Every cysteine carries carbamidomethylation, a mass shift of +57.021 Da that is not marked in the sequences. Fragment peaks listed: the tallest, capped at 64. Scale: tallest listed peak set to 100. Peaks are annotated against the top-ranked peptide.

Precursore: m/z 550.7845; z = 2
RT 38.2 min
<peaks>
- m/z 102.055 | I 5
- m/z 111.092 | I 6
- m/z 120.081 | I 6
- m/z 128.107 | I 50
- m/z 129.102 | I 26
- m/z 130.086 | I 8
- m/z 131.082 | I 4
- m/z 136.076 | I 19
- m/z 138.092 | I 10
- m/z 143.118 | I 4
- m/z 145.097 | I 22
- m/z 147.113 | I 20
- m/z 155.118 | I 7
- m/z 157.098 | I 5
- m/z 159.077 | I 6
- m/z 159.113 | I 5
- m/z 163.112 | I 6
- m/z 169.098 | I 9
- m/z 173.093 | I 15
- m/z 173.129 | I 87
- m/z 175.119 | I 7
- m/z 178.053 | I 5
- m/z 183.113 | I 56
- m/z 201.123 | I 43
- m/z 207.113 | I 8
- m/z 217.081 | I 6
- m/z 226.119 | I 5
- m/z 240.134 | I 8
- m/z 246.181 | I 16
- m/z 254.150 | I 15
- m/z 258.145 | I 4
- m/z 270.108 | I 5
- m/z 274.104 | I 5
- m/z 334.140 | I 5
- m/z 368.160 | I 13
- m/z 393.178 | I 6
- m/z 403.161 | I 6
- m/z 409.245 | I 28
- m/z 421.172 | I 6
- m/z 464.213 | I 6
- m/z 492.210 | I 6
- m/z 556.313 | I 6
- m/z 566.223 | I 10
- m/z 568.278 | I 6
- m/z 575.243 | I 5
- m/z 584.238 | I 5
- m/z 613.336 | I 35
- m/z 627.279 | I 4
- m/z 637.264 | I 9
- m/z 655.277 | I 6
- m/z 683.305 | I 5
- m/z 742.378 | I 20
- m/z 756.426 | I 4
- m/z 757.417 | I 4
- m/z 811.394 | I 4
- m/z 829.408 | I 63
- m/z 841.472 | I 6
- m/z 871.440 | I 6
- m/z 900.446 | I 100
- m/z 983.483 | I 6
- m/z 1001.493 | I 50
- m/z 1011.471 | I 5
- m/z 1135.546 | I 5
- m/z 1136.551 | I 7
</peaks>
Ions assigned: [(147.113, "y1"), (246.181, "y2"), (409.245, "y3"), (556.313, "y4"), (613.336, "y5"), (742.378, "y6"), (829.408, "y7"), (900.446, "y8"), (1001.493, "y9"), (201.123, "b2"), (129.102, "y1-H2O"), (130.086, "y1-NH3"), (811.394, "y7-H2O"), (983.483, "y9-H2O"), (183.113, "b2-H2O"), (254.150, "b3-H2O"), (173.129, "a2"), (131.082, "internal-AS-CO"), (145.097, "internal-TA-CO"), (159.077, "internal-AS"), (173.093, "internal-TA"), (217.081, "internal-SE"), (274.104, "internal-SEG"), (334.140, "internal-EGF"), (368.160, "internal-GFY"), (421.172, "internal-SEGF"), (102.055, "imm E"), (120.081, "imm F"), (136.076, "imm Y")]
Proposed sequence: VTASEGFYVK (confidence 0.99)
PTMs: none
Calculated monoisotopic mass: 1099.5550 Da
Matched intensity: 73%
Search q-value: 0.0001
Order not shown by the fragments: none

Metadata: The proteins underwent trypsin digestion. Instrument: Q Exactive (fragmentation by HCD).